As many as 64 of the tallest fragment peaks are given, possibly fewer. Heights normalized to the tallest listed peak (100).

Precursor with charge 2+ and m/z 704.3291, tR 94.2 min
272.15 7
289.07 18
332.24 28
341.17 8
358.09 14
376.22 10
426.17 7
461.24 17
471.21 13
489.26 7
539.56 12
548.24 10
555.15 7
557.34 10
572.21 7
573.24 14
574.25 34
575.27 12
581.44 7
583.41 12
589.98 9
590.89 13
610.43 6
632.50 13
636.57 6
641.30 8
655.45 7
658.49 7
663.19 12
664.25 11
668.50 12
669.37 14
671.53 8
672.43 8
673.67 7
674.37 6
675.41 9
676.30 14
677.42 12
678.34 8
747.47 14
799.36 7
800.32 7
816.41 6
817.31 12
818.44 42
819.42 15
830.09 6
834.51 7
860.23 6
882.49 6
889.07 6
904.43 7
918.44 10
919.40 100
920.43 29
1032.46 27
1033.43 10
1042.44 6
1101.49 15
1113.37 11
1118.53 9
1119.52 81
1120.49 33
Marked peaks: b2-NH3 272.15, b2 289.07, y2 332.24, b3-H2O 358.09, b3 376.22, y3 461.24, b4-H2O 471.21, b4 489.26, y4-NH3 557.34, b5-H2O 572.21, b5-NH3 573.24, y4 574.25, y4 M+1 575.27, y6-H2O 800.32, b7-H2O 816.41, b7-NH3 817.31, y6 818.44, y6 M+1 819.42, y7 919.40, y7 M+1 920.43, y8 1032.46, y8 M+1 1033.43, y9-H2O 1101.49, y9 1119.52, y9 M+1 1120.49
Rank 1: C(cam)QSLTEDLEFR(+10)
Reliability: near certain, 99%
Modified residues: carbamidomethylation on C1 and a heavy SILAC label on R11
Chemical formula: C52[13C]6H92N12[15N]4O22S
Explained intensity: 62%
Backbone bonds with an ion: 7 of 10
From protein: Lamin-B1 (LMNB1, P20700)
Position in protein: 198-208
Measured neutral mass: 1406.644 Da

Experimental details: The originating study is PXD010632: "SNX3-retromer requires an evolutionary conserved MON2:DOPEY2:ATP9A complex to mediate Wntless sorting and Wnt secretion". Sampled organism(s): Homo sapiens. Recorded for this sample: strain: RPE-1; material: cell lysate; extract: GFP nanotrap immunoprecipitation; silac channels: GFP (light), GFP-SNX3 (medium), GFP-SNX12 (heavy). Protease: trypsin. Fragmentation by CID; spectra measured on LTQ Orbitrap Velos. Fragments were measured at unit resolution, so match them within 0.5 m/z.